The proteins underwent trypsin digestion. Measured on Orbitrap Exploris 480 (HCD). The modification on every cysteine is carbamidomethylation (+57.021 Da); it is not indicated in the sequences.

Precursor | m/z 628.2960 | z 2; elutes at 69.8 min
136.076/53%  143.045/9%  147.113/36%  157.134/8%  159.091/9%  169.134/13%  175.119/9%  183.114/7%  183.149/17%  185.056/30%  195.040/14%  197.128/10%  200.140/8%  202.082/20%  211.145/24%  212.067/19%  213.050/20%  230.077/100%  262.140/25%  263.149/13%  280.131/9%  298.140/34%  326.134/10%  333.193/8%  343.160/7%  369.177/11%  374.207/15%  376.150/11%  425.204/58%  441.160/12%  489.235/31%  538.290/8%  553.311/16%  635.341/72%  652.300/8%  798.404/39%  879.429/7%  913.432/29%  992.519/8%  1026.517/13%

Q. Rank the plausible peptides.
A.
1) DNLDYPIYDK (confidence 99%)

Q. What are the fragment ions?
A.
230.077  b2
635.341  y5
425.204  y3
136.076  imm. Y
798.404  y6
147.113  y1
489.235  internal LDYP
913.432  y7
262.140  y2
211.145  internal PI
213.050  b2-17
202.082  a2
212.067  b2-18
183.149  internal PI-28
374.207  internal YPI
1026.517  y8
441.160  b4-17
376.150  internal DYP
326.134  b3-17
538.290  y4
343.160  b3

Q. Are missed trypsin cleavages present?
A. No missed sites.